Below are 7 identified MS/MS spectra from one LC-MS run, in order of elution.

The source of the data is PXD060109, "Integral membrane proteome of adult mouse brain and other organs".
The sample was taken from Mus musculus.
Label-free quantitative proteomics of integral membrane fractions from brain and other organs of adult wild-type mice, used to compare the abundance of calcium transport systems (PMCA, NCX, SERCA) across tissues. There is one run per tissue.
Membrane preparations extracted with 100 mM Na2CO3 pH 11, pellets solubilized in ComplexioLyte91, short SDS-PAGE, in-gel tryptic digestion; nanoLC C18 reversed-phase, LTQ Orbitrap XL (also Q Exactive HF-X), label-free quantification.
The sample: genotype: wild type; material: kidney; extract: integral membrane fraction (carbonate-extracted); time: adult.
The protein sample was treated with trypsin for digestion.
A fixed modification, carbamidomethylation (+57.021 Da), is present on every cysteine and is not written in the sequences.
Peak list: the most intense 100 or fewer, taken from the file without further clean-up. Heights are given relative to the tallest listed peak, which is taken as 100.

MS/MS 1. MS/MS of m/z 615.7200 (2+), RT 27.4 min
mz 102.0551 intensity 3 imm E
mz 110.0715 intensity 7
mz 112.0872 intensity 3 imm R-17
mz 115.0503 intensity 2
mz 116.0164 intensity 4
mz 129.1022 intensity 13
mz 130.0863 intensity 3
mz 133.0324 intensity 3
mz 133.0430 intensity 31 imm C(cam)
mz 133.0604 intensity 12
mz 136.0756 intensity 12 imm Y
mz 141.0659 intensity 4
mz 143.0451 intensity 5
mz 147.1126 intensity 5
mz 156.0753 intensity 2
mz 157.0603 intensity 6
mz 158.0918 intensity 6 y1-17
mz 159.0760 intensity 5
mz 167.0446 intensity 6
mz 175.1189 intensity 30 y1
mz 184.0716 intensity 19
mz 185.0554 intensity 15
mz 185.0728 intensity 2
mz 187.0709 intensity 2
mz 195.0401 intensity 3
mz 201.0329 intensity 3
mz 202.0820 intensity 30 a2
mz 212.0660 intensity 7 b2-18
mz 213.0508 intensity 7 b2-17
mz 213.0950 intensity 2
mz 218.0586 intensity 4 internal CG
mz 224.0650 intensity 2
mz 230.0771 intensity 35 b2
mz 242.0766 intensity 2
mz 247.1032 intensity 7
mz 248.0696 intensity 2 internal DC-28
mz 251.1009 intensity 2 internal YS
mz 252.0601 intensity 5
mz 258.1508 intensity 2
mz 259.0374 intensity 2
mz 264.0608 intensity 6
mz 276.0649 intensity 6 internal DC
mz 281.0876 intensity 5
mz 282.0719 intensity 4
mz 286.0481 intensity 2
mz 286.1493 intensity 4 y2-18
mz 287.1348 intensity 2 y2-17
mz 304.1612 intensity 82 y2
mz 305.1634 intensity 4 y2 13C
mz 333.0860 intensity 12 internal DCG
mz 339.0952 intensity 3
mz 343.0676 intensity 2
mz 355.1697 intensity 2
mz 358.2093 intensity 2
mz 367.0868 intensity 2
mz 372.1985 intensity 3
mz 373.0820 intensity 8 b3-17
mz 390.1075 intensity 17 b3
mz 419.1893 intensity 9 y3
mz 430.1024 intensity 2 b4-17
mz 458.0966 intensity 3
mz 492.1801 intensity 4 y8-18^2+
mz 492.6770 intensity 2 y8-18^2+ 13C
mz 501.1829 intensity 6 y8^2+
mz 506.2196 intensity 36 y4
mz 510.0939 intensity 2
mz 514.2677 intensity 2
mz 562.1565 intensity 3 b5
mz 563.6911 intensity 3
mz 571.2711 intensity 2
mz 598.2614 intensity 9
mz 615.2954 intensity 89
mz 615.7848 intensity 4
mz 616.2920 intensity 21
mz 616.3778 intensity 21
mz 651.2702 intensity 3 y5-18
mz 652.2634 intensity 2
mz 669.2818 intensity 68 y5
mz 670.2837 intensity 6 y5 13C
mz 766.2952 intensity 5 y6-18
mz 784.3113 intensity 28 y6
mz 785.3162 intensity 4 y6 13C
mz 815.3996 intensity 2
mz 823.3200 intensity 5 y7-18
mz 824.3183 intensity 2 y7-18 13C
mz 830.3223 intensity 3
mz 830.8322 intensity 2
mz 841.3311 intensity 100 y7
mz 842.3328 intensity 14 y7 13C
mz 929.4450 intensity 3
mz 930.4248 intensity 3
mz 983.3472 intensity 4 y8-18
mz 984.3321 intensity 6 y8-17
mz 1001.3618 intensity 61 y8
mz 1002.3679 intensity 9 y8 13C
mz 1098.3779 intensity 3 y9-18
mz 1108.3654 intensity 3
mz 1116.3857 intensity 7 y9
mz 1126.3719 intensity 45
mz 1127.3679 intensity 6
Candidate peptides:
1) NDCGDYSDER (99%)
Error: -0.0 ppm
Share of listed intensity explained: 64%

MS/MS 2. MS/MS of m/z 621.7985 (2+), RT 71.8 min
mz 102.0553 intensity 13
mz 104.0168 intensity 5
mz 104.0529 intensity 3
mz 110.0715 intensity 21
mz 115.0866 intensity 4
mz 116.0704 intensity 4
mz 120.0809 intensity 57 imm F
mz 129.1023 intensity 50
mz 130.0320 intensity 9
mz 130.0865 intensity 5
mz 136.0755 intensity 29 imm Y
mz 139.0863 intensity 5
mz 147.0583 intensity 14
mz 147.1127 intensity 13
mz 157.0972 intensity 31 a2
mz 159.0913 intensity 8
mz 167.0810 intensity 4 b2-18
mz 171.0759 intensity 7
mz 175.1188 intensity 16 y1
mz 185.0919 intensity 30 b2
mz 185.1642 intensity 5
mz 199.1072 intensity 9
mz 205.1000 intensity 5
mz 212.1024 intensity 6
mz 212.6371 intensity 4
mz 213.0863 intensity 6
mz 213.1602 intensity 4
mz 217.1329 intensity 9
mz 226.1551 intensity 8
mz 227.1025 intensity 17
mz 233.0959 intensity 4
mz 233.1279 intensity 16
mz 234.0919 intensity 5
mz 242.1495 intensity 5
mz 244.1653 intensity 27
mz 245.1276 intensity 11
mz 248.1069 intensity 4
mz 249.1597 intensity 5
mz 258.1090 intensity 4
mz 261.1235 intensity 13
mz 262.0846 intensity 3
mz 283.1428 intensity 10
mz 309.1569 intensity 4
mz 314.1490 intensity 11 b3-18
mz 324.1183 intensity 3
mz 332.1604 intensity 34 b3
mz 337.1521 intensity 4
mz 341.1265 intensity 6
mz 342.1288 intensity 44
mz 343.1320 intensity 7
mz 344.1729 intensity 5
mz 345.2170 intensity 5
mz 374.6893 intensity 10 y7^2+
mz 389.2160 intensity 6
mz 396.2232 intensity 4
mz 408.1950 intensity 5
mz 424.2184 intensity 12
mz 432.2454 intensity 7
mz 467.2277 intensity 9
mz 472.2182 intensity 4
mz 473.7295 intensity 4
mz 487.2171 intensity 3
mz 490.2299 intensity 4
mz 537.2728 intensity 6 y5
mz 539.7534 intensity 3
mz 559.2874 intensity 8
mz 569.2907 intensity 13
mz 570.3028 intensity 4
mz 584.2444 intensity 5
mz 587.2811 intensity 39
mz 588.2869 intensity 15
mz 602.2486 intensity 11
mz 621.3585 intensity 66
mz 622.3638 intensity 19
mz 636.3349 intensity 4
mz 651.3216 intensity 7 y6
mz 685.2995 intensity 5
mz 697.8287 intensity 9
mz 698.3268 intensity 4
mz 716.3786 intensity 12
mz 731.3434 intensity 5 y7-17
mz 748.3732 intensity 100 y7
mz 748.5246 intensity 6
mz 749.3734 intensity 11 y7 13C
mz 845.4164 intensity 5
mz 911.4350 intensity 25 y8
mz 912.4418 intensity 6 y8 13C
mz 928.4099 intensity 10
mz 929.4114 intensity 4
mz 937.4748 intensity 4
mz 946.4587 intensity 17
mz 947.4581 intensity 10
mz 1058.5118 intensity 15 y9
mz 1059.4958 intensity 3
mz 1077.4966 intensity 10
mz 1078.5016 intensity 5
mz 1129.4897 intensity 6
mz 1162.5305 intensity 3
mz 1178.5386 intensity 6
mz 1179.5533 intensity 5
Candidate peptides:
1) SPFYPNAYAGR (99%)
Error: -0.4 ppm
Share of listed intensity explained: 34%
Protein: Cubilin (Cubn, Q9JLB4)
Protein's organism: Mus musculus

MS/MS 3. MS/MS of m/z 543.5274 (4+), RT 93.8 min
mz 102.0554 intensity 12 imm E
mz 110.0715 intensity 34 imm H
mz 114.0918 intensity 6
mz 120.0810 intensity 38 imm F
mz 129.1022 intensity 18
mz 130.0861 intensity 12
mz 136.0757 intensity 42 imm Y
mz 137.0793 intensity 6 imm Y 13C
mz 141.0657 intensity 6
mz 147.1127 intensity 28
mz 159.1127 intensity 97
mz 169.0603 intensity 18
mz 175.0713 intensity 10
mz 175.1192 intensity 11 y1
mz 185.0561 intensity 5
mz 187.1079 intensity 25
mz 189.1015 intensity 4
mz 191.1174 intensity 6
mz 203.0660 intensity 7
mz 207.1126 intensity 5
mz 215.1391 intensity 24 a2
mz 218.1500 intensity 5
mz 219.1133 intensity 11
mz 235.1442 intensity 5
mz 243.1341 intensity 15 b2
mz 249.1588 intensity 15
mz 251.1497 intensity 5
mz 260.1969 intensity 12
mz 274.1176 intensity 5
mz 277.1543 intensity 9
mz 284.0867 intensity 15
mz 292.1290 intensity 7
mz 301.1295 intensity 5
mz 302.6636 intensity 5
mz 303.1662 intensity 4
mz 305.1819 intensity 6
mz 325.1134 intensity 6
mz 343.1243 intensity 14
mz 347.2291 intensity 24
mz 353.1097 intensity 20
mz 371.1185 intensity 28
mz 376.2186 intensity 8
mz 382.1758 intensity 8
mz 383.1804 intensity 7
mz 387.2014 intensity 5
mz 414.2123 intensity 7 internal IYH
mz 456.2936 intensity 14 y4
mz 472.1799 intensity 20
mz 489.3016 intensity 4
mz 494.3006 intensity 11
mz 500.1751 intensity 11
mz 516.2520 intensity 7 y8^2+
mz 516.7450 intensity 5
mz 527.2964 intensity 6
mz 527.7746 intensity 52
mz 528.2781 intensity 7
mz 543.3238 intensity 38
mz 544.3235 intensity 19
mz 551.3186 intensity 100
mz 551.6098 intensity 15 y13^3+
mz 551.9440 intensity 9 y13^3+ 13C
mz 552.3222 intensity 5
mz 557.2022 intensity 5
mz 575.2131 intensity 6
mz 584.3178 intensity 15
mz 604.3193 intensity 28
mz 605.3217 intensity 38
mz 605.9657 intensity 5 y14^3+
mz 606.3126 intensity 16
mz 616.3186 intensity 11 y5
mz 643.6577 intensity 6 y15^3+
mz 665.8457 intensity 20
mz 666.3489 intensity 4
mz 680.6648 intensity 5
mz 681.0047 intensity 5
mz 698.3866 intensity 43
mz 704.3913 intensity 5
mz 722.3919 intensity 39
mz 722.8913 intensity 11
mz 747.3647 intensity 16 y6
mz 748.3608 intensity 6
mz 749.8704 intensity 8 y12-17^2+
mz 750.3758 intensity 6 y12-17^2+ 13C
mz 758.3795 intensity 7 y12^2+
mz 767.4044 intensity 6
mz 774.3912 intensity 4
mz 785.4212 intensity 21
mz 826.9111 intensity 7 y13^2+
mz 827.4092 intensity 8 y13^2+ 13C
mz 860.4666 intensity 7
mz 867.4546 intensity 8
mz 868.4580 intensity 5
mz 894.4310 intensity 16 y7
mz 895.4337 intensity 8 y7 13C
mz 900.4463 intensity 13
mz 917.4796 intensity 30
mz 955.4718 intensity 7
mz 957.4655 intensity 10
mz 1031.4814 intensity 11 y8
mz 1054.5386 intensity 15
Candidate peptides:
1) LEIYHQDKIHFMCPLAR (99%)
Error: -0.5 ppm
Share of listed intensity explained: 23%
Protein: Testis-expressed protein 264 homolog (Tex264, E9Q137)
Protein's organism: Mus musculus
Likely interfering peptide: SVIYIHGGGWALASAK (3+), giving 147.1127 y1, 187.1079 b2, 218.1500 y2, 305.1819 y3, 376.2186 y4, 489.3016 y5, 860.4666 y9, 917.4796 y10, 1054.5386 y11

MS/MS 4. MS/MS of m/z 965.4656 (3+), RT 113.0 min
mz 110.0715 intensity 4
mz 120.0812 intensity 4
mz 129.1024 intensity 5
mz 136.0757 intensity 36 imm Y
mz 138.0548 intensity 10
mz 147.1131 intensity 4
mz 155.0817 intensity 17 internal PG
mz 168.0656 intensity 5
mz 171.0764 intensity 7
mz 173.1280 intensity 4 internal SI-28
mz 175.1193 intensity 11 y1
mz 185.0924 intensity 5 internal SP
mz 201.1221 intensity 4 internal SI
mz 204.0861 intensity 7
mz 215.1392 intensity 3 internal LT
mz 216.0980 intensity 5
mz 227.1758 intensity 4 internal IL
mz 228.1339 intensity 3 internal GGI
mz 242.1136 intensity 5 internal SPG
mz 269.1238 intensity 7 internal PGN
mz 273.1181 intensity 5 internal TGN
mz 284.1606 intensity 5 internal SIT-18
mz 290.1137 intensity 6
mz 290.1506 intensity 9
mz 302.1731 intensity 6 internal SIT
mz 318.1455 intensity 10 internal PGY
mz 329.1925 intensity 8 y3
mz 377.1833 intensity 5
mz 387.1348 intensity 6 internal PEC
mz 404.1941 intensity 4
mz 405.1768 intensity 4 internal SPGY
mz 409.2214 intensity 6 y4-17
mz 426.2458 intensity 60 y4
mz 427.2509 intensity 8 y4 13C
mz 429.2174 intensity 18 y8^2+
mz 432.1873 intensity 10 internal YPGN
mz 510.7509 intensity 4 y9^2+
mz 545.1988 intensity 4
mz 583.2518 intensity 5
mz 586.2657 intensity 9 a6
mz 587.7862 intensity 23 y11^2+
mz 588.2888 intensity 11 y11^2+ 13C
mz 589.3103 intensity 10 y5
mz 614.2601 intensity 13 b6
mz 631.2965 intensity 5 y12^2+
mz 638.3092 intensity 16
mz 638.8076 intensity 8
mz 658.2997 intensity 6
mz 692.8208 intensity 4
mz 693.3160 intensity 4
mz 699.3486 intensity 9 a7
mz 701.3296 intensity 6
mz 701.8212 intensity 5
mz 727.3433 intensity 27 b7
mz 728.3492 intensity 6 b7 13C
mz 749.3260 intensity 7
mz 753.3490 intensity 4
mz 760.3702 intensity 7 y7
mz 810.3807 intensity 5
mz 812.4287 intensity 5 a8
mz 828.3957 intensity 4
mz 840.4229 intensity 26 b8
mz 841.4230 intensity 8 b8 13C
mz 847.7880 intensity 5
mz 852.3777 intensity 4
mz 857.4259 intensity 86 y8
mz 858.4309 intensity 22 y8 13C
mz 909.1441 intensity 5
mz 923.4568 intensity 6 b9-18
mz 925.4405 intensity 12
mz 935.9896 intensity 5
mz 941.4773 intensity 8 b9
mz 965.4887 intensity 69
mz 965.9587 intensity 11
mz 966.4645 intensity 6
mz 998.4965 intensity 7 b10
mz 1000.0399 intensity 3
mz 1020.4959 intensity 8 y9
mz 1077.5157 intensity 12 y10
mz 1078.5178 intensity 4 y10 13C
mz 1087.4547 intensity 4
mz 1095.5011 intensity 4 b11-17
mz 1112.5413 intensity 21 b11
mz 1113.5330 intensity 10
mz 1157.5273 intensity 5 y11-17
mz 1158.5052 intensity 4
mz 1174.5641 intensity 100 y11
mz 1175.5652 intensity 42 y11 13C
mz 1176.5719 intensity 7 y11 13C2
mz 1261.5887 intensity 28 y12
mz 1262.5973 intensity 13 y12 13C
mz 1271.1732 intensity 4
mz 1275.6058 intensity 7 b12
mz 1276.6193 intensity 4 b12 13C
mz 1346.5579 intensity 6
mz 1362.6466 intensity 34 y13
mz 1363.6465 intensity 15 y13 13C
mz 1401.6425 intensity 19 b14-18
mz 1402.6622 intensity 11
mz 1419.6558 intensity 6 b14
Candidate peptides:
1) LPECGGILTGNYGSITSPGYPGNYPPGR (99%)
Error: +1.5 ppm
Share of listed intensity explained: 73%
Protein: Cubilin (Cubn, Q9JLB4)
Protein's organism: Mus musculus

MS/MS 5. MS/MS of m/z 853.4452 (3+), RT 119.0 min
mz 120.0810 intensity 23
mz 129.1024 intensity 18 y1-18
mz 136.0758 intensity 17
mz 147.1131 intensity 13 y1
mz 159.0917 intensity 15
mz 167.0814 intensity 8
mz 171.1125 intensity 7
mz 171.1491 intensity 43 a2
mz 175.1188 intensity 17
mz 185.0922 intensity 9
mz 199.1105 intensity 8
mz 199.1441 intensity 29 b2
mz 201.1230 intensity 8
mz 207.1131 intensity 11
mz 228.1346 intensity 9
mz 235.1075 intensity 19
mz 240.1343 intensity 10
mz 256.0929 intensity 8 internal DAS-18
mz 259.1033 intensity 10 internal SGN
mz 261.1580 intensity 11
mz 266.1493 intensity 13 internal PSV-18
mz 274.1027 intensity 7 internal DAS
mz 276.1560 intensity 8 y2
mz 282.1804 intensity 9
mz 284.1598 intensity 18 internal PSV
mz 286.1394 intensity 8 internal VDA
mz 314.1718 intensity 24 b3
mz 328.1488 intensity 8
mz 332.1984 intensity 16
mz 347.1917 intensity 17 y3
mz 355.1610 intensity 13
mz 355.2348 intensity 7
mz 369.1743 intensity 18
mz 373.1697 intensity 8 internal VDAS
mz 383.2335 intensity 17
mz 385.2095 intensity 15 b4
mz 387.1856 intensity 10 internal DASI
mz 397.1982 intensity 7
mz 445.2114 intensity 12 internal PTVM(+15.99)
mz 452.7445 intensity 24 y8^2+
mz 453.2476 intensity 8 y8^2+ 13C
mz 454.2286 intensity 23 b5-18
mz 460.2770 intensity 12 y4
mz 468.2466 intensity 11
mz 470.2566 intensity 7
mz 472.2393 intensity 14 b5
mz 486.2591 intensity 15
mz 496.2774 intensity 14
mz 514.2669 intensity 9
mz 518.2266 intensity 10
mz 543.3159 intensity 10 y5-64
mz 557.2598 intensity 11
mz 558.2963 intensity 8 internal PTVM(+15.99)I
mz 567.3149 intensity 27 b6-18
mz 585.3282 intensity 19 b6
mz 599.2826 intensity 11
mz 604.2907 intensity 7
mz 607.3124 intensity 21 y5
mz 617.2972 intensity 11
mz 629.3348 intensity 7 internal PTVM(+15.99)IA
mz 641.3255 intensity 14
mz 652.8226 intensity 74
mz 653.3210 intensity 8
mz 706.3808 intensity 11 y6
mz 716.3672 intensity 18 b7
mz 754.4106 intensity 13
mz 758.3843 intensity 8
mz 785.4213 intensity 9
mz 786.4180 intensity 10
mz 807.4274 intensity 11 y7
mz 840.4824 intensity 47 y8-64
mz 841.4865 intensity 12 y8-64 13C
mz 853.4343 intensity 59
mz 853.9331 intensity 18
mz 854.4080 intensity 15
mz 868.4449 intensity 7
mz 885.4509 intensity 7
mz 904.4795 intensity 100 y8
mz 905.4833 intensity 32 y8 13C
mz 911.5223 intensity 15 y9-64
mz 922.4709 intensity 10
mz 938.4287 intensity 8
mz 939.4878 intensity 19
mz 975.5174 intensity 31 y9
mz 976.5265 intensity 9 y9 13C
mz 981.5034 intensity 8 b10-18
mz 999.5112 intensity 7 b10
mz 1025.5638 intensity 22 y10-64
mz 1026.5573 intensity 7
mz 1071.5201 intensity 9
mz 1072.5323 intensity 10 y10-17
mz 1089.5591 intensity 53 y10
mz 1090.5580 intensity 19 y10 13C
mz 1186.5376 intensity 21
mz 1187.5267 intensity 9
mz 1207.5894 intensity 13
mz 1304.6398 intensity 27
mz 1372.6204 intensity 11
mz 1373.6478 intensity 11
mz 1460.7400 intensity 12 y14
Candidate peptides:
1) VVDASIMPSVVSGNLNAPTVM(+15.99)IAEK (99%)
Error: +0.2 ppm
Share of listed intensity explained: 53%
Protein: Choline dehydrogenase, mitochondrial (Chdh, Q8BJ64)
Protein's organism: Mus musculus

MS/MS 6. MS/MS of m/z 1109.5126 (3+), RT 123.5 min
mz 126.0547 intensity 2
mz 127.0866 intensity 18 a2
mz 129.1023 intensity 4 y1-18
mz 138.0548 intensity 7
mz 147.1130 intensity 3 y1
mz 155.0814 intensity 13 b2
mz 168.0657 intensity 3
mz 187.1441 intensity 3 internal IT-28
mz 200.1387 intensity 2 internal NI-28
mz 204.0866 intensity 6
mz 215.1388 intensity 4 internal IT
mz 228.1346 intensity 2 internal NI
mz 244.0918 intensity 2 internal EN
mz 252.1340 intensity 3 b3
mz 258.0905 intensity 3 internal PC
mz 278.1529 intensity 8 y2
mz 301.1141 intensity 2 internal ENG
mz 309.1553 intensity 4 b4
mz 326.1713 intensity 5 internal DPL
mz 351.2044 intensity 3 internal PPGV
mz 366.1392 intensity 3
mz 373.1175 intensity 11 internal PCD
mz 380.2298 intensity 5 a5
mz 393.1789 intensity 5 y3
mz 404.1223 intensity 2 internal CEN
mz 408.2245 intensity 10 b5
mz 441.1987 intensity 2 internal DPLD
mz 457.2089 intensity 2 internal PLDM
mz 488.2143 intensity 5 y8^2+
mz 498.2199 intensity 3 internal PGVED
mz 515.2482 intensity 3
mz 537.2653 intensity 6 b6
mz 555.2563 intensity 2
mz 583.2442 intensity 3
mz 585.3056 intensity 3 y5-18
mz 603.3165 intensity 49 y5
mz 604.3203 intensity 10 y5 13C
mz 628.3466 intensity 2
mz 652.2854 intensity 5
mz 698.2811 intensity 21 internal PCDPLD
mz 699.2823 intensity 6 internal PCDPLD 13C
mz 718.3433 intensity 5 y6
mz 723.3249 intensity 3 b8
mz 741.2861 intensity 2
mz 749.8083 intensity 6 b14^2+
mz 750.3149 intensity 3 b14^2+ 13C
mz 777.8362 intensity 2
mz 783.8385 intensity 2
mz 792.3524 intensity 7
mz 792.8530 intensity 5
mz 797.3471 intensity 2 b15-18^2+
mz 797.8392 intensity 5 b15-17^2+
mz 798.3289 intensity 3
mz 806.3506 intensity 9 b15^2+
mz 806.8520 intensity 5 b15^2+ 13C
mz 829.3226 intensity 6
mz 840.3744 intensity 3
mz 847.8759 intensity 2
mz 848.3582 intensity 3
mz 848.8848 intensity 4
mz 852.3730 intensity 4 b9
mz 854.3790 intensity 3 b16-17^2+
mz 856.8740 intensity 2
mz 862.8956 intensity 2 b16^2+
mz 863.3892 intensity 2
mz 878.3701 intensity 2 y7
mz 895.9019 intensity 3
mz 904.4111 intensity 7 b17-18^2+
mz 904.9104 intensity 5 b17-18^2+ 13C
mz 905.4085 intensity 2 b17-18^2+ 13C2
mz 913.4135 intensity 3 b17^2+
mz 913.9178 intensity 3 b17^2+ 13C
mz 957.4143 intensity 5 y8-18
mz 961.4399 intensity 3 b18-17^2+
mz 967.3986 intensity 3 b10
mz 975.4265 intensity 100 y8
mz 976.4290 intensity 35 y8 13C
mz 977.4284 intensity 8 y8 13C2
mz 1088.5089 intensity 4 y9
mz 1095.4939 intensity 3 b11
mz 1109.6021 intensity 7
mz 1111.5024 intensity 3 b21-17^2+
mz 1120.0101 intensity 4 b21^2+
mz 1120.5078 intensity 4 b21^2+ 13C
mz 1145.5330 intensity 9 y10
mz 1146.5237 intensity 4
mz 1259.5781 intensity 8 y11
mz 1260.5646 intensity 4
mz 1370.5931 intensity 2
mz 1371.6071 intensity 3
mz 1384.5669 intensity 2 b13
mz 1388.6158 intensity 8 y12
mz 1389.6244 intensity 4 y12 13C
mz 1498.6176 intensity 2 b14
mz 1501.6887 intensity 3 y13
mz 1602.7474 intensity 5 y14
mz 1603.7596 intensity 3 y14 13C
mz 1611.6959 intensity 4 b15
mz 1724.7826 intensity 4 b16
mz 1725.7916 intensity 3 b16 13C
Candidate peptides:
1) GPPGVEDAEDKCENIITIENGIPCDPLDMK (99%)
Error: +0.2 ppm
Share of listed intensity explained: 83%
Protein: Collectrin (Cltrn, Q9ESG4)
Protein's organism: Mus musculus

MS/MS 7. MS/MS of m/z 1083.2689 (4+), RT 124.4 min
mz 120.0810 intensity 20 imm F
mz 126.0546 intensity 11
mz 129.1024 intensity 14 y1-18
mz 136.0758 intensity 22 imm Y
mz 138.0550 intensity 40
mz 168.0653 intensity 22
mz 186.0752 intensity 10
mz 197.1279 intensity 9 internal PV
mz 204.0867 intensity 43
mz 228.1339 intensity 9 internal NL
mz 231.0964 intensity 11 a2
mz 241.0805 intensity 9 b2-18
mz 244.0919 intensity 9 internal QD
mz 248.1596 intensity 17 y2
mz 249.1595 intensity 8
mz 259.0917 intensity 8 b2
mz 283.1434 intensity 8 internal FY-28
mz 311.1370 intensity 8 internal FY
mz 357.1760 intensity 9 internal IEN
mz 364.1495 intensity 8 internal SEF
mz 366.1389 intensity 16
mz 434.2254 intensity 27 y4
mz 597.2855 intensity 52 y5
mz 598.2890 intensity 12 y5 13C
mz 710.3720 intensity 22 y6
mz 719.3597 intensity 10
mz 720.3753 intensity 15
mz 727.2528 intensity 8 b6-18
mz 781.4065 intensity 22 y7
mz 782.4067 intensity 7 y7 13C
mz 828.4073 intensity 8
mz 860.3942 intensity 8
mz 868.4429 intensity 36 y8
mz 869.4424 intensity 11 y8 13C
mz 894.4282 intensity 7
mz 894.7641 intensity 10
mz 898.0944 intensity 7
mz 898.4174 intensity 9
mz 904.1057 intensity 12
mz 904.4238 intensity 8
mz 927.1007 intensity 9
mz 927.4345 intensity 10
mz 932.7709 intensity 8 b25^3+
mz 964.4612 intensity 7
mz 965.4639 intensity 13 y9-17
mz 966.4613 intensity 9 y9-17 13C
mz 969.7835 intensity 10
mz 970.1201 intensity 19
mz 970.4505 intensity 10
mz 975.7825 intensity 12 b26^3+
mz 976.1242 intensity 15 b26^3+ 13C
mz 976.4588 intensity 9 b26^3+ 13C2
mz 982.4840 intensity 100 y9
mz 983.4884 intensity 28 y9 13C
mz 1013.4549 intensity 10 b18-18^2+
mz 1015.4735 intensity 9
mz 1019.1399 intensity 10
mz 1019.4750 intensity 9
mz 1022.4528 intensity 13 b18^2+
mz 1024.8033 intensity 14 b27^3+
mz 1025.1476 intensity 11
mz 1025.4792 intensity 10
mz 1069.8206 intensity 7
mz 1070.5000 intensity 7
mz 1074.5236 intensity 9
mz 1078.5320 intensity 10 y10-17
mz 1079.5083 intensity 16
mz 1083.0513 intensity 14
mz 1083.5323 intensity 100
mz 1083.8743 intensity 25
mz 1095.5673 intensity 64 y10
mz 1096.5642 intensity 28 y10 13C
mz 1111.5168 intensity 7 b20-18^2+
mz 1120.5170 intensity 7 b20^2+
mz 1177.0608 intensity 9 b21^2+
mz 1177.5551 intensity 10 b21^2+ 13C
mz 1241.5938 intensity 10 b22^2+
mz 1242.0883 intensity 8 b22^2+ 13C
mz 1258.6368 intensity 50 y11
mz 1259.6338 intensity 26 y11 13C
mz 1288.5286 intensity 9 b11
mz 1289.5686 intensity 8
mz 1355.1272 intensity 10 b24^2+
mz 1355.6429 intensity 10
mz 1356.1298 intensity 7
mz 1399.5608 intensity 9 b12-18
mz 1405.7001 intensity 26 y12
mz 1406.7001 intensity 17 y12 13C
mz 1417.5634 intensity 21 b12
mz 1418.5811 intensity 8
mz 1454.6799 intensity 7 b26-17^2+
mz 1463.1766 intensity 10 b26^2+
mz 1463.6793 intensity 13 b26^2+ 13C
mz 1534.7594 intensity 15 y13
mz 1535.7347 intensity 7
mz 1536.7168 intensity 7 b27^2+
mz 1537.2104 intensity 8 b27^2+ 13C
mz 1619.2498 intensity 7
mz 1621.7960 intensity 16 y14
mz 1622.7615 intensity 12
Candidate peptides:
1) EEQDNEANKTEEPSKGEKPVIENLSEFYINSAIYGETK (99%)
Error: +0.4 ppm
Share of listed intensity explained: 62%
Protein: Broad substrate specificity ATP-binding cassette transporter ABCG2 (Abcg2, Q7TMS5)
Protein's organism: Mus musculus